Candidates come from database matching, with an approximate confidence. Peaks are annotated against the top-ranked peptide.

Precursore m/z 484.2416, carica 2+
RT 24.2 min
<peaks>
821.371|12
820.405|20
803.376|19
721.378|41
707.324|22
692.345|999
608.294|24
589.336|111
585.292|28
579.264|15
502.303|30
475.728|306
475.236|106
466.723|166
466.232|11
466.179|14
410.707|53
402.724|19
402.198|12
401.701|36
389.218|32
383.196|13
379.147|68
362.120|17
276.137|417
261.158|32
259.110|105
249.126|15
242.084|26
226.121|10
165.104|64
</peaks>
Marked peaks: 261.158: y2, 389.218: y3, 502.303: y4, 589.336: y5, 692.345: y6, 820.405: y7, 410.707: y7²⁺, 276.137: b2, 379.147: b3, 466.179: b4, 579.264: b5, 707.324: b6, 821.371: b7, 803.376: y7-NH3, 401.701: y7-H2O²⁺, 402.198: y7-NH3²⁺, 259.110: b2-NH3, 362.120: b3-NH3, 475.236: parent-H2O²⁺, 475.728: parent-NH3²⁺
Candidates, best first:
1. FQCSLQNK (secure)
Share of listed intensity explained: 85%
Cleavages seen: 7 of 7
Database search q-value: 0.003
From protein: Metabotropic glutamate receptor 3 (GRM3, Q14832)
Protein's organism: Homo sapiens
Precursor neutral mass: 966.469 Da

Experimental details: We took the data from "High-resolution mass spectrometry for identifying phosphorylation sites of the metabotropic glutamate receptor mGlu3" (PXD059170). Sample species: Homo sapiens. The study determined cryo-EM structures of the metabotropic glutamate receptor mGlu3 bound to beta-arrestin 1 and used mass spectrometry to confirm the receptor phosphorylation sites introduced by GRK2. A single purified mGlu3-beta-arrestin1-scFv30 complex from co-transfected HEK293F cells was digested, phosphopeptide-enriched and analysed. Sample conditions: strain: HEK293F; material: purified mGlu3-beta-arrestin1-scFv30 protein complex; genotype: co-expression of FLAG-mGlu3, beta-arrestin1-scFv30 and GRK2; medium: SMM293-TII expression medium; time: 48 h post-transfection; extract: Fe-NTA phosphopeptide enrichment of tryptic digest. The sample was digested using trypsin. The spectra come from Orbitrap Fusion, and fragmentation was by CID.